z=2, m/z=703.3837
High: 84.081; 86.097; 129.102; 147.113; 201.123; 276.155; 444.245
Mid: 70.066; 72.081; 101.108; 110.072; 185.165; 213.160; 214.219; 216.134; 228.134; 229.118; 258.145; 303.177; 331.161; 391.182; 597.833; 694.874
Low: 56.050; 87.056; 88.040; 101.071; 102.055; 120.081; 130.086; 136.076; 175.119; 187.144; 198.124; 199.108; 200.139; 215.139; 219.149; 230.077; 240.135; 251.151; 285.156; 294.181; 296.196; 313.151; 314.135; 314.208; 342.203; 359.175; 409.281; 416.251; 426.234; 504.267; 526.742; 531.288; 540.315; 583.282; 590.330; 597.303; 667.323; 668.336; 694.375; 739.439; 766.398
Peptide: KSDLPVVYIDEK
Estimated confidence: secure
Monoisotopic mass: 1404.7500 Da
Precursor error: +2.0 ppm
Bond coverage: 9 of 11
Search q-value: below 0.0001
Species: Cryptococcus neoformans
Order not fixed by the main ion series: K1-S2, P5-V6
Annotation: {"70.07": "imm P", "72.08": "imm V", "84.08": "imm K-NH3", "86.10": "imm L/I", "88.04": "imm D", "101.11": "a1", "102.06": "imm E", "129.10": "y1-H2O", "130.09": "y1-NH3", "136.08": "imm Y", "147.11": "y1", "198.12": "b2-H2O", "199.11": "b2-NH3", "201.12": "DL-CO internal", "216.13": "b2", "229.12": "DL internal", "258.15": "y2-H2O", "276.16": "y2", "296.20": "PVV internal", "313.15": "b3-H2O", "314.14": "b3-NH3", "331.16": "b3", "391.18": "y3", "409.28": "LPVV internal", "416.25": "a4", "426.23": "b4-H2O", "444.25": "b4", "504.27": "y4", "667.32": "y5", "694.38": "p-H2O 2+", "694.87": "p-NH3 2+", "739.44": "b7", "766.40": "y6"}

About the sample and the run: The sample derives from Cryptococcus neoformans VNI. Recorded for this sample: strain: clinical isolate 2807 (VNI); material: cytoplasmic protein extract of yeast cells; medium: minimal medium. Proteins were subjected to digestion with trypsin. Instrument for these spectra: Q Exactive HF.